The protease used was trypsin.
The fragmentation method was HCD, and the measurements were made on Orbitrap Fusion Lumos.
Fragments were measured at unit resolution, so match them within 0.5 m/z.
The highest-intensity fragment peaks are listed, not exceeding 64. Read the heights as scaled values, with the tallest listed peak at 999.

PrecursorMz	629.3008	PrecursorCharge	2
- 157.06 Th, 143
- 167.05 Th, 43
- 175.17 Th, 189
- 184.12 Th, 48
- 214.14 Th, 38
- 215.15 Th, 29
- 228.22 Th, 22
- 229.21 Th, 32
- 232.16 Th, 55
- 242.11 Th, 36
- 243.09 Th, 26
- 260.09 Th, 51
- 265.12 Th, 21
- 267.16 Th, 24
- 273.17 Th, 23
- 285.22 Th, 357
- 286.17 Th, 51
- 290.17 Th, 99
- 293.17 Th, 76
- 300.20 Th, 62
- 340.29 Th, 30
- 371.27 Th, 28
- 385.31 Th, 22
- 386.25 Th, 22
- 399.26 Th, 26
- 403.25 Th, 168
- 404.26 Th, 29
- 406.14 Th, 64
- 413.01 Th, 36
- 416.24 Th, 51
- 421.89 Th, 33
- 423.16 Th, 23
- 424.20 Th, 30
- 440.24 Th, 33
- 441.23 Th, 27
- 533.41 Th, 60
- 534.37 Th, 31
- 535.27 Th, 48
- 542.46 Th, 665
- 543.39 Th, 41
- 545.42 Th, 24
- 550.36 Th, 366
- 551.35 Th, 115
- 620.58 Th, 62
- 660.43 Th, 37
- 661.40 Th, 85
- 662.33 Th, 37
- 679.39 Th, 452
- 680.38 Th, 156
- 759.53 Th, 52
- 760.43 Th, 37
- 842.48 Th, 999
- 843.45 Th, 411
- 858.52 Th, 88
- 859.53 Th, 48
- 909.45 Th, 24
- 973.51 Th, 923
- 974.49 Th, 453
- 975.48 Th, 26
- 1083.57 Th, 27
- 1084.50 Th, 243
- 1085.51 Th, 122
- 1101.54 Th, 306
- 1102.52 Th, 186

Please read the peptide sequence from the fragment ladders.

The precursor sits at m/z 629.3008 with charge 2+, so the neutral mass is 1256.587 Da.

Start at 19.018 (water plus a proton) and follow the y series from the C-terminus:
y1 175.17: +156.15 = R
y2 290.17: +115.00 = D
y3 403.25: +113.08 = L/I
y4 550.36: +147.11 = F
y5 679.39: +129.03 = E
y6 842.48: +163.09 = Y
y7 973.51: +131.03 = M
y8 1101.54: +128.03 = K/Q
Whole peptide (MH+) minus the last y ion: 156.05 = a gap that may be R, or G + V (this step gives no order)

Take a proton (1.007) as the start and read the b series from the N-terminus:
b(n) 157.06: +156.05 = a gap that may be R, or G + V (this step gives no order)
b(n) 285.22: +128.16 = K/Q
b(n) 416.24: +131.02 = M

Result: <156.05>(K/Q)MYEFLDR, incomplete where a mass is shown. L = Leu or Ile.

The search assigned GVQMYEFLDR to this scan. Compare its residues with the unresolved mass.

156.05 = GV (calculated 156.090)
Calculated mass 1256.586 Da; observed 1256.587 Da.

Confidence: very high, 99%
Identified fragments:
ion	m/z
y1 +R	175.17
y2 +D	290.17
y3 +L	403.25
y4 +F	550.36
y5 +E	679.39
y5(2+)	340.29
y6 +Y	842.48
y6(2+)	421.89
y7 +M	973.51
y8 +Q	1101.54
b2 +GV	157.06
b3 +Q	285.22
b4 +M	416.24
y2-NH3	273.17
y3-H2O	385.31
y4-NH3	533.41
y5-H2O	661.40
y8-NH3	1084.50
y8-H2O(2+)	542.46
b3-H2O	267.16
b4-NH3	399.26
y3 iso1	404.26
y4 iso1	551.35
y5 iso1	680.38
y6 iso1	843.45
y7 iso1	974.49
y8-NH3 iso1	1085.51
y8 iso1	1102.52